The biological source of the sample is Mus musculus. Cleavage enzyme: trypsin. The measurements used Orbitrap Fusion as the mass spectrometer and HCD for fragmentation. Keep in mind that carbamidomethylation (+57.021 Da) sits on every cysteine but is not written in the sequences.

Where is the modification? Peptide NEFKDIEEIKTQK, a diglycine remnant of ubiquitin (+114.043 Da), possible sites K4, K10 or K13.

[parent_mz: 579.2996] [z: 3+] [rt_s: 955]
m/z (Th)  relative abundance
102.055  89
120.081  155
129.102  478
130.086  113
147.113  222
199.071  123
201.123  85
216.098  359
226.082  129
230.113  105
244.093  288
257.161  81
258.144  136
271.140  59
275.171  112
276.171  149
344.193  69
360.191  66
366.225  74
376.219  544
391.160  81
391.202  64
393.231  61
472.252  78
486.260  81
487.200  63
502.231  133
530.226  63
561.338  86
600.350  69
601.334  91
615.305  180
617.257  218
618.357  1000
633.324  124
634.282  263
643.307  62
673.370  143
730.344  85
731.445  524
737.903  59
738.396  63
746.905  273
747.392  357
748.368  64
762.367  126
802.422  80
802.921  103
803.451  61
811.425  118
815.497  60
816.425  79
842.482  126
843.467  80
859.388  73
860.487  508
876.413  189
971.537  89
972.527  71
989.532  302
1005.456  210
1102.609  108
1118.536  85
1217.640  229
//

Site: K10. Peptide: NEFKDIEEIK(gg)TQK. Ion evidence (y1 at 147.113, y2 at 275.171 and y3 at 376.219) fits K10, not K13. The signal assigned to y4 at 618.357, y5 at 731.445 and y6 at 860.487 is compatible with K10 and not with K4.

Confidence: very high, 99%
Peak annotations:
ion	m/z
y4	618.357
y3	376.219
y5	731.445
y6	860.487
y1-H2O	129.102
a2	216.098
y7	989.532
b2	244.093
y11++	746.905
b5	634.282
y9	1217.640
y1	147.113
b5-NH3	617.257
b8	1005.456
b7	876.413
imm(F)	120.081
FK internal	276.171
y10++	673.370
y2-NH3	258.144
b4-NH3	502.231
b2-H2O	226.082
y12++	811.425
y1-NH3	130.086
y2	275.171
y8	1102.609
TQ internal	230.113
y12-H2O++ M+1	802.921
y4-NH3	601.334
imm(E)	102.055
b9	1118.536
b6-NH3	730.344
y2-H2O	257.161
b3	391.160
y7-H2O++	486.260
y12-H2O++	802.422
K(gg)TQ internal	472.252
y5++	366.225
b7-NH3	859.388
K(gg)T internal	344.193
y4-H2O	600.350
y11-NH3++	738.396
y11-H2O++	737.903